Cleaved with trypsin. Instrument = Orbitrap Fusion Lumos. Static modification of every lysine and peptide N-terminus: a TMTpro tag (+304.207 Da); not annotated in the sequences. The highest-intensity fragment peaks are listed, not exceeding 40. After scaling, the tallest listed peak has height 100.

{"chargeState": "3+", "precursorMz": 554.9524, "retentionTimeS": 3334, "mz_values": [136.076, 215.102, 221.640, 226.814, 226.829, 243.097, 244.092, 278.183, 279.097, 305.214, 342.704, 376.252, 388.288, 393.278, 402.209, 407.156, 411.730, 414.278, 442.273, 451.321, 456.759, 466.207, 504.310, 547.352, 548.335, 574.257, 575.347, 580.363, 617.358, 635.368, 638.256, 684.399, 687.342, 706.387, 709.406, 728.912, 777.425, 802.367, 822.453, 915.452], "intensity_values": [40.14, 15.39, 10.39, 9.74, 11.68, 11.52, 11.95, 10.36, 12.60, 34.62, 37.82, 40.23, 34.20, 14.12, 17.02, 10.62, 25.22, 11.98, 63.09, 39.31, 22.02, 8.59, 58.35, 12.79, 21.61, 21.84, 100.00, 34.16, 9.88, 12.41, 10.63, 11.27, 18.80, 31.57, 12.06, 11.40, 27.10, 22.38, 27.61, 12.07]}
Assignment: HIEIDLGDSGM(ox)R [near certain, 99%]
Mods: oxidation on M11 | Monoisotopic mass: 1661.8368 Da | Mass error: -0.8 ppm | Matched intensity: 33% | Backbone bonds with an ion: 6 of 11 | Residues the ladder does not order: I4-D5, G7-D8, S9-R12
Annotated peaks: b1^2+ at 221.640, b2^2+ at 278.183, tag ion at 305.214, b3^2+ at 342.704, y4-CH4SO at 402.209, a1 at 414.278, b1 at 442.273, b5^2+ at 456.759, y4 at 466.207, y6-CH4SO at 574.257, y6 at 638.256, b3 at 684.399, y7-CH4SO at 687.342, y8-CH4SO at 802.367, y9-CH4SO at 915.452